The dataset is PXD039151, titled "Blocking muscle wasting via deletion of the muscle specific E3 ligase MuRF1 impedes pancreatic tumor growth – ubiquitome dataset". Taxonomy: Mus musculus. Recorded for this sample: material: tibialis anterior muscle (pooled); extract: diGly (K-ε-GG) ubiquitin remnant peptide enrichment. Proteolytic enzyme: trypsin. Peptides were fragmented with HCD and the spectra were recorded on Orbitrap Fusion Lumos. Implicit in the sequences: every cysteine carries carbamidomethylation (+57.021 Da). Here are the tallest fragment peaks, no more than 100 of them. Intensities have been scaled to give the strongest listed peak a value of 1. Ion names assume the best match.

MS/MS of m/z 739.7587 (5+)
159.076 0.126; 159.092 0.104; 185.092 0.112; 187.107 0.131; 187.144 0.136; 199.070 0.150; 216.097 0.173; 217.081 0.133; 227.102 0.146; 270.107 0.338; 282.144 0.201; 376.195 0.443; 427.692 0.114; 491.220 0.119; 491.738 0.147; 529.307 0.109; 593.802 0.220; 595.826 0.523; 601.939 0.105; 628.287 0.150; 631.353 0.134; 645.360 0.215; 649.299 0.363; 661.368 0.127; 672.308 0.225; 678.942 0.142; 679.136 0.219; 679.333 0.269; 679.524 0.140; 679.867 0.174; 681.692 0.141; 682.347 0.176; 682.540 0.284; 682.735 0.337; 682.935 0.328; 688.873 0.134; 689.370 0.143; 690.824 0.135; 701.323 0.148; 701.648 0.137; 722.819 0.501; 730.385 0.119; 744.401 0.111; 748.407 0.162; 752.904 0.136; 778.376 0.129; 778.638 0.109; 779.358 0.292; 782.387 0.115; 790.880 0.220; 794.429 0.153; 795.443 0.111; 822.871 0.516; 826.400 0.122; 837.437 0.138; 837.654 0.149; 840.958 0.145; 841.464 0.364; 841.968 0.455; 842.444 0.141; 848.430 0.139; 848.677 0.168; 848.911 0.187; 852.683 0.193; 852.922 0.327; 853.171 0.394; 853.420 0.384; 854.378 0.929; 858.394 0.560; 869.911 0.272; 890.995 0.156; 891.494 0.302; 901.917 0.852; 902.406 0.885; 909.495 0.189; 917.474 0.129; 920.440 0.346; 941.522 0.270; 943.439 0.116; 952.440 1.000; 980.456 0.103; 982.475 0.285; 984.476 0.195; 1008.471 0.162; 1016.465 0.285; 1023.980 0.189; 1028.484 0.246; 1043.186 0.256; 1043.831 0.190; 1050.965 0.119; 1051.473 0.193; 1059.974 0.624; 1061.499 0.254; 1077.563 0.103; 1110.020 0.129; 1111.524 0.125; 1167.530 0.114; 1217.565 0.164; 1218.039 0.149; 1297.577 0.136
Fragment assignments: 376.195 = y4+ | 491.220 = y5+ | 628.287 = y6+ | 854.378 = y8+ | 427.692 = y8++ | 982.475 = y9+ | 491.738 = y9++ | 1111.524 = y10+ | 1297.577 = y11+ | 649.299 = y11++ | 722.819 = y12++ | 779.358 = y13++ | 822.871 = y14++ | 858.394 = y15++ | 901.917 = y16++ | 952.440 = y17++ | 1016.465 = y18++ | 1059.974 = y19++ | 1217.565 = y22++ | 159.076 = b2+ | 631.353 = b13++ | 690.824 = y12-CH4SO++ | 790.880 = y14-CH4SO++ | 826.400 = y15-CH4SO++ | 869.911 = y16-CH4SO++ | 920.440 = y17-CH4SO++ | 943.439 = y17-H2O++ | 1050.965 = y19-H2O++ | 1051.473 = y19-NH3++ | 270.107 = b3-H2O+ | 730.385 = b15-H2O++ | 282.144 = PPS internal | 159.092 = immonium W
Peptide call: ASEPPSPPGKVTLTDVSQTSASLM[Oxidation]WEKPEHDGGSR - confident, 99%
PTMs: oxidation on M24
Chemical formula: C157H248N44O57S
Error: -0.3 ppm
Bond coverage: 17 of 34
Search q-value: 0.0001